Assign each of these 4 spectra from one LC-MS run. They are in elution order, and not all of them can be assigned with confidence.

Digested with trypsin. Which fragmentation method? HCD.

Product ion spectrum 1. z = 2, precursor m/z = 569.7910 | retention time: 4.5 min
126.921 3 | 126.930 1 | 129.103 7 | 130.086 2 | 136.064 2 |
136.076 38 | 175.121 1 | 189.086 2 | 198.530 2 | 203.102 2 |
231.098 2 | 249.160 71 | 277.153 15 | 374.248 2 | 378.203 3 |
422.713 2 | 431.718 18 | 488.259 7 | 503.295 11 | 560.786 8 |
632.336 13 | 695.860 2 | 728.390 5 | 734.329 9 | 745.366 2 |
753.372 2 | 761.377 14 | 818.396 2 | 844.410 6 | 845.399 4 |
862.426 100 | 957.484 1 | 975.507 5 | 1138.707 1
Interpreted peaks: 129.103 is y1-H2O | 130.086 is y1-NH3 | 136.076 is imm(Y) | 203.102 is int TE-CO | 231.098 is int TE | 249.160 is a2 | 277.153 is b2 | 378.203 is b3 | 422.713 is y7-H2O++ | 431.718 is y7++ | 488.259 is y8++ | 503.295 is y4 | 560.786 is parent-H2O++ | 632.336 is y5 | 761.377 is y6 | 844.410 is y7-H2O | 862.426 is y7 | 975.507 is y8
Likeliest peptide: YITEEAREK (confidence 90%)
Bond coverage: 5 of 8; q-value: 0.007; Measured neutral mass: 1137.567 Da

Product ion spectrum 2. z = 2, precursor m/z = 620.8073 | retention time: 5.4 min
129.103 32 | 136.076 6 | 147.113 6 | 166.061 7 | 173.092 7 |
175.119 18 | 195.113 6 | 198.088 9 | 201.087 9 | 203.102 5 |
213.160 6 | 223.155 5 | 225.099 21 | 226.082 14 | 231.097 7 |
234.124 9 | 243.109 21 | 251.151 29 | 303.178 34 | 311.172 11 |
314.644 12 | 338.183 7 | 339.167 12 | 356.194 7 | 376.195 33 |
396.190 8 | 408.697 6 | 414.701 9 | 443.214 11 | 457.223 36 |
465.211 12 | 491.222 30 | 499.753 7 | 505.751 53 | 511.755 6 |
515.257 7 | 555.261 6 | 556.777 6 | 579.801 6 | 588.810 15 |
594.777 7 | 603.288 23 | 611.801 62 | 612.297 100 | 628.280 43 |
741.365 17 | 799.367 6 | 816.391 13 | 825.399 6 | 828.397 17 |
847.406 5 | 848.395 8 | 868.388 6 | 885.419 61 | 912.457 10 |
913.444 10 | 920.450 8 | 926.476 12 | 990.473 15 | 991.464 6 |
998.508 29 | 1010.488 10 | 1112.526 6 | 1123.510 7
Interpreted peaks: 175.119 is y1 | 223.155 is a2 | 251.151 is b2 | 303.178 is y2 | 515.257 is y4 | 555.261 is y9-H2O++ | 588.810 is parent-CH4SO++ | 611.801 is parent-H2O++ | 612.297 is parent-NH3++ | 926.476 is y8-CH4SO | 990.473 is y8
Likeliest peptide: LHTQM[Oxidation]VPDQR (confidence 40%)
Measured neutral mass: 1239.600 Da

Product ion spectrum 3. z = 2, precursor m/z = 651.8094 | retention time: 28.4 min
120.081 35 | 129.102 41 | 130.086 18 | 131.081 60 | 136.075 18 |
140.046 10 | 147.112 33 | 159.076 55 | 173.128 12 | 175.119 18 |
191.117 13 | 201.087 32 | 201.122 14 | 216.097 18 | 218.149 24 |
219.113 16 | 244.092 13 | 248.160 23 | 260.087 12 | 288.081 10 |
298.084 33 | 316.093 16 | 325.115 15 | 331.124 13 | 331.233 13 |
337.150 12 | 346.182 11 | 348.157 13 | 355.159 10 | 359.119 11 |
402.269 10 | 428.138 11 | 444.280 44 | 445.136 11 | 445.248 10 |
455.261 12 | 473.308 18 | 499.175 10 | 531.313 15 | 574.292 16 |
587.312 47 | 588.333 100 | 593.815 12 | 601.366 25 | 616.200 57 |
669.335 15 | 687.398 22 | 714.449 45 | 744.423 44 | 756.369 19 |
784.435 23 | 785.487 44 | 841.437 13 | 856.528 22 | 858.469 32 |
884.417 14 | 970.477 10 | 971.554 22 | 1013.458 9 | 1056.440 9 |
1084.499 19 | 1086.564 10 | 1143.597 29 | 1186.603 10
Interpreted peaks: 120.081 is imm(F) | 136.075 is imm(Y) | 175.119 is y1 | 191.117 is a2 | 219.113 is b2 | 669.335 is y5 | 756.369 is y6 | 884.417 is y7 | 1013.458 is y8 | 1084.499 is y9
Likeliest peptide: FAAEQSPYFSR (confidence 90%)
Bond coverage: 6 of 10; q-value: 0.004; Measured neutral mass: 1301.604 Da
Apparently also in the isolation window: SAGDDAALQAAIAK (2+), giving 147.112 is y1 | 159.076 is b2 | 216.097 is b3 | 218.149 is y2 | 331.124 is b4 | 331.233 is y3 | 402.269 is y4 | 473.308 is y5 | 601.366 is y6 | 714.449 is y7 | 785.487 is y8 | 856.528 is y9 | 971.554 is y10 | 1143.597 is y12

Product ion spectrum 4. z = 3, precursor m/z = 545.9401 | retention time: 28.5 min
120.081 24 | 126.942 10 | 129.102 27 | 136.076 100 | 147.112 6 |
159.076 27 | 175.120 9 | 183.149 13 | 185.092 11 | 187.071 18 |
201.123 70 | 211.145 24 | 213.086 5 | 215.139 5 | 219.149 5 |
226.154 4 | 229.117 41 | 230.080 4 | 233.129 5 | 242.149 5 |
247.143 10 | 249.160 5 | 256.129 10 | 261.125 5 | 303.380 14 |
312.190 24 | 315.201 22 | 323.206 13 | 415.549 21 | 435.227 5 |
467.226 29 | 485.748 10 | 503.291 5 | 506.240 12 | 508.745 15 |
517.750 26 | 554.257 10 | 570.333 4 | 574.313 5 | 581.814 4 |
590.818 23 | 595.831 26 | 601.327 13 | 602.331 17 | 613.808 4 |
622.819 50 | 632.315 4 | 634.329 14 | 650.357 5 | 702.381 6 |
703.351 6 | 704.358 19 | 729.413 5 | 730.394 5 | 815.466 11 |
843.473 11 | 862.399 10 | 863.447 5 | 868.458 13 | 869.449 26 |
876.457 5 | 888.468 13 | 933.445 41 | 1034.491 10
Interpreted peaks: 136.076 is imm(Y) | 175.120 is y1 | 183.149 is int PL-CO | 185.092 is int PS | 201.123 is a2 | 211.145 is int PL | 215.139 is int LT | 226.154 is int KP | 229.117 is b2 | 233.129 is int YP-CO | 261.125 is int YP | 312.190 is int PLT | 415.549 is y11+++ | 435.227 is y8-CH4SO++ | 467.226 is y8++ | 485.748 is y9-CH4SO++ | 506.240 is y4 | 508.745 is y9-H2O++ | 517.750 is y9++ | 570.333 is y5-CH4SO | 590.818 is y11-CH4SO++ | 613.808 is y11-H2O++ | 622.819 is y11++ | 634.329 is y5 | 704.358 is y12++ | 869.449 is b8-H2O | 933.445 is y8 | 1034.491 is y9
Likeliest peptide: DLYPLTPSDKPSM[Oxidation]R (confidence 90%)
Bond coverage: 7 of 13; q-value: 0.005; Measured neutral mass: 1634.798 Da